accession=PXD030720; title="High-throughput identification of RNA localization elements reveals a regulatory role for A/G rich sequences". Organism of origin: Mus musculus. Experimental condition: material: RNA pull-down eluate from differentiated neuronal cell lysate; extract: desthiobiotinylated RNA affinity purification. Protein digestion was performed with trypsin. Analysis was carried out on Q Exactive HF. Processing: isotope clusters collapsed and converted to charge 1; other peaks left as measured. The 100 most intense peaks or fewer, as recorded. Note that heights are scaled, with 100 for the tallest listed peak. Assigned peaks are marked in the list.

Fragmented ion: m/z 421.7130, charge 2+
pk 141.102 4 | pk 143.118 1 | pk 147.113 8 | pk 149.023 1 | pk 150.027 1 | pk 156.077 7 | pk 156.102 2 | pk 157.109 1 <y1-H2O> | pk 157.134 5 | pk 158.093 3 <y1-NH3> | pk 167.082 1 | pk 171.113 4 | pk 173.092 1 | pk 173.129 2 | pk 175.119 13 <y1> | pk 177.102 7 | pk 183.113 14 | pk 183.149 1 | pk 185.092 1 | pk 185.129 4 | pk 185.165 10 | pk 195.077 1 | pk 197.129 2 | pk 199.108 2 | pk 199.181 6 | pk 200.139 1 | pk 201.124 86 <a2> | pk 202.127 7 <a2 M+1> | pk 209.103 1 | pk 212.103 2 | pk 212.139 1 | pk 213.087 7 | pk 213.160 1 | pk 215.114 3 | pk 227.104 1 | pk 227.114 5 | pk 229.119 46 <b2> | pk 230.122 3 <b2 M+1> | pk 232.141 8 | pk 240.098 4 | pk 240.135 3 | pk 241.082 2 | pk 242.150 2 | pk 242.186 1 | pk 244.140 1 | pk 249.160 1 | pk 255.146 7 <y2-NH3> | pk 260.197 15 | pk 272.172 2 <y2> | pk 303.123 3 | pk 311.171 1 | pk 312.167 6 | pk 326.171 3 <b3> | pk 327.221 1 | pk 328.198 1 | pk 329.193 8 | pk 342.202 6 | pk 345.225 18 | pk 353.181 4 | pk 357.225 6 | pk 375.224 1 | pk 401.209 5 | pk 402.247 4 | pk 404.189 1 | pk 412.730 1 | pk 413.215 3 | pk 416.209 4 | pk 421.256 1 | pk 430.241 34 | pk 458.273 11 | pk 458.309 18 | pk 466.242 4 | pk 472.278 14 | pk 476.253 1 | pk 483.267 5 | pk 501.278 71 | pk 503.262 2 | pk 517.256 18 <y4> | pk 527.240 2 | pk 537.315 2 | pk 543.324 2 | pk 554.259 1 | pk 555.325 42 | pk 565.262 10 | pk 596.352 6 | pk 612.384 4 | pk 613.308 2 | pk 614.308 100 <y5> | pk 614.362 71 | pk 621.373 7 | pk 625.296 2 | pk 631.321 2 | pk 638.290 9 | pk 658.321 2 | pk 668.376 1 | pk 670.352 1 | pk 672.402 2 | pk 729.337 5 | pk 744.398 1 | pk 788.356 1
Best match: DLPMNPR
Match probability: 0.70
Measured neutral mass: 841.411 Da